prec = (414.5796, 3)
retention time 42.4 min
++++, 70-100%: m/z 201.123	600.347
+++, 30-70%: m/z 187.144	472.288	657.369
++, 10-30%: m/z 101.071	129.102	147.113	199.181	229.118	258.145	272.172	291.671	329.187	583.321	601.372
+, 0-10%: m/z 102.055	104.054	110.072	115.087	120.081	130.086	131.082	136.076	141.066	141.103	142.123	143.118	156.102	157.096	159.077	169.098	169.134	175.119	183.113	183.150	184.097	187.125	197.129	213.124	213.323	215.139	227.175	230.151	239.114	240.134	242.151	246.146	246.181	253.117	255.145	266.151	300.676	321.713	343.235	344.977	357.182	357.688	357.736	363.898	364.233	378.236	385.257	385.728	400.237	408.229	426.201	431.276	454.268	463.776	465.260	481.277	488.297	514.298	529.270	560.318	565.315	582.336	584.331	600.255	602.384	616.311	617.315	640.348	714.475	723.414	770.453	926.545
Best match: TLTGVLPERQK (very high)
Modifications: none
Chemical formula: C54H96N16O17
Calculated monoisotopic mass: 1240.7139 Da
Precursor mass error: +2.4 ppm
Matched intensity: 28%
Backbone bonds with an ion: 7 of 10
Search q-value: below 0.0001
Protein match: Ubiquitin-like domain-containing CTD phosphatase 1 (Ublcp1, Q8BGR9)
Protein positions: 34-44
Species: Mus musculus
Peak assignments: y1 (147.113), y3 (431.276), y4 (560.318), y5 (657.369), y5^2 (329.187), y6 (770.453), y6^2 (385.728), y8 (926.545), y8^2 (463.776), y9^2 (514.298), b2 (215.139), y1-H2O (129.102), y1-NH3 (130.086), y2-NH3 (258.145), y5-NH3 (640.348), b2-H2O (197.129), b5-H2O (454.268), a2 (187.144), imm. Q (101.071), imm. E (102.055)

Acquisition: Sample from Mus musculus. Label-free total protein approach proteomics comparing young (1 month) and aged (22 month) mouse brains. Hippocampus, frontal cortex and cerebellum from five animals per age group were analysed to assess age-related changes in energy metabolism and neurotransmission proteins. Sample conditions: strain: C57BL/10J; extract: SDS lysate, MED FASP LysC and trypsin digest. Proteolysis: trypsin. Data were collected with HCD fragmentation on Q Exactive HF.